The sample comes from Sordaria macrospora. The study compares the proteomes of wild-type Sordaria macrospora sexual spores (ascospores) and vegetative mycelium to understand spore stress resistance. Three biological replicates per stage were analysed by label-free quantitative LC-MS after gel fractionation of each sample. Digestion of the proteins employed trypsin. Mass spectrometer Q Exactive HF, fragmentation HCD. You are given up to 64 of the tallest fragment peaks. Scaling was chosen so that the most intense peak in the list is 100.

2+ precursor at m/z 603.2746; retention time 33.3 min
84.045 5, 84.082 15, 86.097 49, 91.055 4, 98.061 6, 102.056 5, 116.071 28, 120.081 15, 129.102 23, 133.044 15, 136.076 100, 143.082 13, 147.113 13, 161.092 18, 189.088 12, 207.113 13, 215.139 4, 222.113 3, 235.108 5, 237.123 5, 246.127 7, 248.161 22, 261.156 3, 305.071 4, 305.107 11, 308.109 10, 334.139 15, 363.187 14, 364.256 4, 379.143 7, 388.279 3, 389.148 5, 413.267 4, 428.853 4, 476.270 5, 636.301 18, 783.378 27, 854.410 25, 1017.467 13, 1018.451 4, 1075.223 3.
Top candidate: STYAFC[+57.0215]IDTK
Match probability: 90%
Chemical formula: C53H80N12O18S; Calculated monoisotopic mass: 1204.5434 Da; Intensity explained: 79%; Source protein: Transcription elongation factor Spt6 (SMACR_06525, A0A8S8ZCZ9); Protein positions: 1336-1345; Taxon: Sordaria macrospora
Explained peaks: 147.113 -> y1; 248.161 -> y2; 363.187 -> y3; 476.270 -> y4; 636.301 -> y5; 783.378 -> y6; 854.410 -> y7; 1017.467 -> y8; 189.088 -> b2; 129.102 -> y1-H2O; 334.139 -> b3-H2O; 161.092 -> a2; 207.113 -> internal-YA-CO; 235.108 -> internal-YA; 308.109 -> internal-FC[+57.0215]; 379.143 -> internal-AFC[+57.0215]; 389.148 -> internal-C[+57.0215]ID; 84.082 -> immonium K-NH3; 86.097 -> immonium L/I; 120.081 -> immonium F; 133.044 -> immonium C(cam); 136.076 -> immonium Y